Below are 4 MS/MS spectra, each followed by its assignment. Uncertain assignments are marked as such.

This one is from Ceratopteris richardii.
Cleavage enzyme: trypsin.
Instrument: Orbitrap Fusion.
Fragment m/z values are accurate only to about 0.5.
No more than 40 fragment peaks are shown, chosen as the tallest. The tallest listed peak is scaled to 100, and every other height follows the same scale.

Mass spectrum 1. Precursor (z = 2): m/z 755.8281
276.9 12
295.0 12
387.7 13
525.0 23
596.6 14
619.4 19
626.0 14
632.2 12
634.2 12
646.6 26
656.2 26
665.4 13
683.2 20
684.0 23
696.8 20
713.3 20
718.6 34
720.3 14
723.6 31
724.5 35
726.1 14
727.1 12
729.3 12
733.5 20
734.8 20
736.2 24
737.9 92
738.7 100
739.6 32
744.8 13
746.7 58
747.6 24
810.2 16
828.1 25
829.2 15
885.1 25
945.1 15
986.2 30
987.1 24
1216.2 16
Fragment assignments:
| m/z | ion |
|---|---|
| 276.9 | y2-18 |
| 295.0 | y2 |
| 525.0 | y4 |
| 626.0 | y5 |
| 656.2 | b6 |
| 683.2 | y6 |
| 746.7 | parent-18^2+ |
| 810.2 | b8-18 |
| 828.1 | b8 |
| 829.2 | b8 13C |
| 885.1 | b9 |
| 986.2 | b10 |
| 1216.2 | b12 |
ID: GHYLNATAGTTEEM(+15.99)
ID confidence: 75%

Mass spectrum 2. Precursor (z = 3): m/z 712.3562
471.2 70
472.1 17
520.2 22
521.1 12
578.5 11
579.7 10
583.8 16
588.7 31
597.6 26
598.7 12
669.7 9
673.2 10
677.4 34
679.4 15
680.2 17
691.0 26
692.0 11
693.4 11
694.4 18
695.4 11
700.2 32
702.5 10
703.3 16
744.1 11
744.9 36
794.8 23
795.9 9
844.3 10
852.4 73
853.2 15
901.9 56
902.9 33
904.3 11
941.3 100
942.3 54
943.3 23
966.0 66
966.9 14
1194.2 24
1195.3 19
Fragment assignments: -
ID: unidentified

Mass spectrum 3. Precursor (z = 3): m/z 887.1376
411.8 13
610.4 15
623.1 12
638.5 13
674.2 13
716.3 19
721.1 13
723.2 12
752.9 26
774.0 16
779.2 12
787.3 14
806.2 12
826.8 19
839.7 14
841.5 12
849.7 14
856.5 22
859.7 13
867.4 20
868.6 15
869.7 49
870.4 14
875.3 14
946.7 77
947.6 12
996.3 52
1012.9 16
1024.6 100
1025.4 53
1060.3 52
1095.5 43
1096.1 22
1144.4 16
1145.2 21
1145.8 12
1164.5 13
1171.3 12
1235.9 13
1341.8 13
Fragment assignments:
| m/z | ion |
|---|---|
| 787.3 | y7 |
| 867.4 | b10 |
| 946.7 | y17^2+ |
| 996.3 | y18^2+ |
| 1024.6 | y19^2+ |
| 1060.3 | y20^2+ |
| 1095.5 | y21^2+ |
| 1145.2 | y22^2+ |
ID: ISGLVAAGVVPSPFEYADVVTTTTHK
ID confidence: 90%
Elemental formula: C121H191N29O38
Bond coverage: 8 of 25
Cleavage: one end was not made by the enzyme

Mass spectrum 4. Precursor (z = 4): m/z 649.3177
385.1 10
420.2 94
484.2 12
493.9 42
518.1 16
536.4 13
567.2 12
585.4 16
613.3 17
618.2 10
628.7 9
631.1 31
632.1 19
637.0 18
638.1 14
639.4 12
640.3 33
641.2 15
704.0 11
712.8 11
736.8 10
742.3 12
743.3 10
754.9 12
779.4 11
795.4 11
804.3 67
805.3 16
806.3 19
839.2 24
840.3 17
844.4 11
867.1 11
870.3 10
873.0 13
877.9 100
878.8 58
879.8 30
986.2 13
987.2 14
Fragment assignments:
| m/z | ion |
|---|---|
| 385.1 | y3 |
| 420.2 | y7^2+ |
| 484.2 | y4 |
| 493.9 | y8^2+ |
| 613.3 | y5 |
| 640.3 | y16^3+ |
| 742.3 | y6 |
| 754.9 | b13^2+ |
| 779.4 | y20^3+ |
| 795.4 | b14-18^2+ |
| 804.3 | b14^2+ |
| 839.2 | y7 |
| 840.3 | y7 13C |
| 877.9 | b15^2+ |
| 986.2 | y8 |
ID: AWM(+15.99)AAQDQPHENLVFPEEVLPR as its M+1 isotope
ID confidence: 90%
Elemental formula: C116H173N31O35S
Bond coverage: 9 of 21